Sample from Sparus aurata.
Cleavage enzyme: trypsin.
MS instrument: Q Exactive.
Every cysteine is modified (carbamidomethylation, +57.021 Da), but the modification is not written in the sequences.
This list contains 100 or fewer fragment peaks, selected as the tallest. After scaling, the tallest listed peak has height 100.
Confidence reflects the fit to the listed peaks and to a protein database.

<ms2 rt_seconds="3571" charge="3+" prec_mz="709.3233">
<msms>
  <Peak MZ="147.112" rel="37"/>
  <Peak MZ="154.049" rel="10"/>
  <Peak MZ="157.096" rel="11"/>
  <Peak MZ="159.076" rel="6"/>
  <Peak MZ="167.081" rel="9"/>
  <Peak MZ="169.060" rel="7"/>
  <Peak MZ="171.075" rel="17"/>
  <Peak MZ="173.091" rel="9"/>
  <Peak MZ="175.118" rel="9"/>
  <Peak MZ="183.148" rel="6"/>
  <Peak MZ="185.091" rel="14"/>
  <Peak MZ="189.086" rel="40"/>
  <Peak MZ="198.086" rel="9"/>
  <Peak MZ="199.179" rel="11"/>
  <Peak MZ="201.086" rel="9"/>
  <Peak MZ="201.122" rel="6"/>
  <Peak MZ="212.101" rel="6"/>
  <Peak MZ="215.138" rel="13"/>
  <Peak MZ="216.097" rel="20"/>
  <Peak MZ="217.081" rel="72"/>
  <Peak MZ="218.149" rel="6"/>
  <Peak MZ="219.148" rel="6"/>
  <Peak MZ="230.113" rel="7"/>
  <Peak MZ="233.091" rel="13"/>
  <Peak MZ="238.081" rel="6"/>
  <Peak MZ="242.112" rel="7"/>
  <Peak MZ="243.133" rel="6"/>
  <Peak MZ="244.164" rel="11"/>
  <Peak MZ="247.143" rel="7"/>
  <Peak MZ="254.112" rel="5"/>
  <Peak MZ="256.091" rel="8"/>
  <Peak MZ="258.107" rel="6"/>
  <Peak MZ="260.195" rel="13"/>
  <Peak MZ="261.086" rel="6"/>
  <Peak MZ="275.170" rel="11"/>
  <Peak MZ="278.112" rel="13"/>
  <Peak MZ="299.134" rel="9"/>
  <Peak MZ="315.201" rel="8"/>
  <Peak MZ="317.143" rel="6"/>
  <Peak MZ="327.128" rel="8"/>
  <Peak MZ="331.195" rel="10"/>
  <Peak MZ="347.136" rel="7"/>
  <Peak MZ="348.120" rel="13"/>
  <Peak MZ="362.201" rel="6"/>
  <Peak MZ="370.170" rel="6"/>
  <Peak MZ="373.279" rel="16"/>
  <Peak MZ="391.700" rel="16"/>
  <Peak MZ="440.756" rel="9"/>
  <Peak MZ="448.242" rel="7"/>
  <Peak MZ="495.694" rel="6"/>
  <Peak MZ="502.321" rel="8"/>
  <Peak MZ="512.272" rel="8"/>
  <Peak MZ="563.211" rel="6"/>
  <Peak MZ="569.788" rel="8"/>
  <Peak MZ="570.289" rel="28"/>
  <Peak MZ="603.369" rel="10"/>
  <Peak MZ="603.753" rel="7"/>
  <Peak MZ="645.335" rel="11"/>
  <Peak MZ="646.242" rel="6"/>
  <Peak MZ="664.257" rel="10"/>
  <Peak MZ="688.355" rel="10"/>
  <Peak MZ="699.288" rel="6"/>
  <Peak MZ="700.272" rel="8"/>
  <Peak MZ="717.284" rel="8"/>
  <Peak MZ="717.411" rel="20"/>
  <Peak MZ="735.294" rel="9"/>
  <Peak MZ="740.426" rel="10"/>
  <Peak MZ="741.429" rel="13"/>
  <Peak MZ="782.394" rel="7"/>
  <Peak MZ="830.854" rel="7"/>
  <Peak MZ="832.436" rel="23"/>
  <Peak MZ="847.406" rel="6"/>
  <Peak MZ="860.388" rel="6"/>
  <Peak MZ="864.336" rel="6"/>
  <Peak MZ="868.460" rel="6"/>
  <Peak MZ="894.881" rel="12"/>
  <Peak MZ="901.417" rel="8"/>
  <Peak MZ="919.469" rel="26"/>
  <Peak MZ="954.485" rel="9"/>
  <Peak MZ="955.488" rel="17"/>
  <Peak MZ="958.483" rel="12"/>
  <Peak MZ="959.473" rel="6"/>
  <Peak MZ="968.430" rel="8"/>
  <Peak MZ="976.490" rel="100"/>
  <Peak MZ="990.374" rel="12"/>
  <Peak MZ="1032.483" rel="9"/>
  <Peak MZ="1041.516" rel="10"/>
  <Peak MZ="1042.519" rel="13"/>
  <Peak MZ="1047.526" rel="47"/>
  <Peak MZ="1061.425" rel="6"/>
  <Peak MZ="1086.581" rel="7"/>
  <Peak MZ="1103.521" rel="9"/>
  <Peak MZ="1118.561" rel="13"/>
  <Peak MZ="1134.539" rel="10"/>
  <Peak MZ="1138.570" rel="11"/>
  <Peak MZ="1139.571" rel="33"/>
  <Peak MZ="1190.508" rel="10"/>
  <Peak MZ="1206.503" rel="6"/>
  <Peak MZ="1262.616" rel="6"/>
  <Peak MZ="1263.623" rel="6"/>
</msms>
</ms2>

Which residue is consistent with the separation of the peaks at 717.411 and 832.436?
The spacing of 115.025 matches aspartate (D), whose residue mass is 115.027.

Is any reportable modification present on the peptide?
No, none to report.

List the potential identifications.
SEMSQTAEGSAAGSDNTELLK
Match confidence: secure, 99%

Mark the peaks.
- y1, 147.112
- int(SA), 159.076
- int(TA), 173.091
- a2, 189.086
- int(SQ-H2O), 198.086
- int(AE), 201.086
- int(QT-H2O), 212.101
- int(EL-CO), 215.138
- int(SQ), 216.097
- b2, 217.081
- int(QT), 230.113
- int(EL), 243.133
- int(AEG), 258.107
- y2, 260.195
- int(SQT-H2O), 299.134
- int(SQT), 317.143
- int(MSQ), 347.136
- b3, 348.120
- y3, 373.279
- y4, 502.321
- b5, 563.211
- y5, 603.369
- b6-H2O, 646.242
- b6, 664.257
- b7-H2O, 717.284
- y6, 717.411
- b7, 735.294
- y7, 832.436
- b8, 864.336
- y8, 919.469
- y9-H2O, 958.483
- y9, 976.490
- b10-H2O, 990.374
- y10, 1047.526
- y11, 1118.561
- y13, 1262.616
- y13+i, 1263.623

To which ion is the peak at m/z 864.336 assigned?
m/z 864.336 is b8: the first 8 residues (SEMSQTAE), charge 1+.